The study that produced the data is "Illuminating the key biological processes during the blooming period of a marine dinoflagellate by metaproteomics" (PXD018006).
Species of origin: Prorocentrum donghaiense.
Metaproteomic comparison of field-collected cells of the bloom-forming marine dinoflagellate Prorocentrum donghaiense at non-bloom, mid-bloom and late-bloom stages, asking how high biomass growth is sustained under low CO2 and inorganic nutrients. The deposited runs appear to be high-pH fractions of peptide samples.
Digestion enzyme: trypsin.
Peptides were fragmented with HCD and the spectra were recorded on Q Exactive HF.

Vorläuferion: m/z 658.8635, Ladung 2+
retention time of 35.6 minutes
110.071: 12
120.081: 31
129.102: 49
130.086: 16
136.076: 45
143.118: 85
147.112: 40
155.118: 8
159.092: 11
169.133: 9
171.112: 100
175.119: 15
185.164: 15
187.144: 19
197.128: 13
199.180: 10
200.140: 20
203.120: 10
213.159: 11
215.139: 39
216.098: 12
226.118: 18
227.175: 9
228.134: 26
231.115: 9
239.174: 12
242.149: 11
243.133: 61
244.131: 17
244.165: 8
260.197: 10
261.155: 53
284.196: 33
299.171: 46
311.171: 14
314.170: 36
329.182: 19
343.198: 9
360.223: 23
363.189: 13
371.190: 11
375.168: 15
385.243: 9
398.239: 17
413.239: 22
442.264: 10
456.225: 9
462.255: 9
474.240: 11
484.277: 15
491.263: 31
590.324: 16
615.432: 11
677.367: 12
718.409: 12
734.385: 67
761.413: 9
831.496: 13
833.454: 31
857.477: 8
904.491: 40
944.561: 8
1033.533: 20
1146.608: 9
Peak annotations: 147.11: y1 +K | 261.16: y2 +N | 360.22: y3 +V | 491.26: y4 +M | 677.37: y6 +SV | 734.39: y7 +G | 833.45: y8 +V | 904.49: y9 +A | 1033.53: y10 +E | 1146.61: y11 +L | 171.11: b2 +AV | 284.20: b3 +L | 413.24: b4 +E | 484.28: b5 +A | 129.10: y1-H2O | 130.09: y1-NH3 | 244.13: y2-NH3 | 343.20: y3-NH3 | 474.24: y4-NH3 | 143.12: a2 | 385.24: a4 | 185.16: internal-VL-CO | 203.12: internal-VM-CO | 213.16: internal-VL | 215.14: internal-LE-CO | 228.13: internal-AVG | 231.12: internal-VM | 243.13: internal-LE | 314.17: internal-LEA | 375.17: internal-GSVM
Peptide: AVLEAVGSVMVNK (very strong)
Modified residues: none; Molecular formula: C57H101N15O18S; Calculated mass: 1315.7170 Da; Matched intensity: 65%; Precursor neutral mass: 1315.712 Da; Residues whose order the peaks leave open: A1-V2, S8-V9